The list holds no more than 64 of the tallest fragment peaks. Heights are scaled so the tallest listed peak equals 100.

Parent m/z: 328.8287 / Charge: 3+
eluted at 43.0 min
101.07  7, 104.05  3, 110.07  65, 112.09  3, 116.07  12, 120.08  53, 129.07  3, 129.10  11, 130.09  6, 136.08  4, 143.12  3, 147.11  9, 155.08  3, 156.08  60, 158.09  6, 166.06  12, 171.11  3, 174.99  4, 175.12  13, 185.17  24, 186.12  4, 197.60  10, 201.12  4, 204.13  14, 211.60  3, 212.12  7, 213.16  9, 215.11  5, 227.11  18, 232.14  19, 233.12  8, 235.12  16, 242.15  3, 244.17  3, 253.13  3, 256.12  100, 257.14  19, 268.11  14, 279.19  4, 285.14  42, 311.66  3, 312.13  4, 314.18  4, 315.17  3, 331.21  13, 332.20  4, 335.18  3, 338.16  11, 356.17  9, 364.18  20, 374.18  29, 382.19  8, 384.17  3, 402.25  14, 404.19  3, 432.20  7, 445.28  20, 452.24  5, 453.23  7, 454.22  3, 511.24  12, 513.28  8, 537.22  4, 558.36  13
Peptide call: HFHDIMGK [80%] or another sequence or form [20%]
Measured neutral mass: 983.464 Da
Peaks accounted for: 147.11 [y1]; 204.13 [y2]; 335.18 [y3]; 285.14 [b2]; 211.60 [b3²⁺]; 537.22 [b4]; 129.10 [y1-H2O]; 130.09 [y1-NH3]; 186.12 [y2-H2O]; 404.19 [b3-H2O]; 257.14 [a2]; 104.05 [immonium M]; 110.07 [immonium H]; 120.08 [immonium F]

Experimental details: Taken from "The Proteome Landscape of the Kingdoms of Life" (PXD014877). Recorded for this sample: organism: Gallus gallus; fraction: high-pH fraction 7. The sample was digested using trypsin. The instrument was Q Exactive, and the fragmentation method was HCD.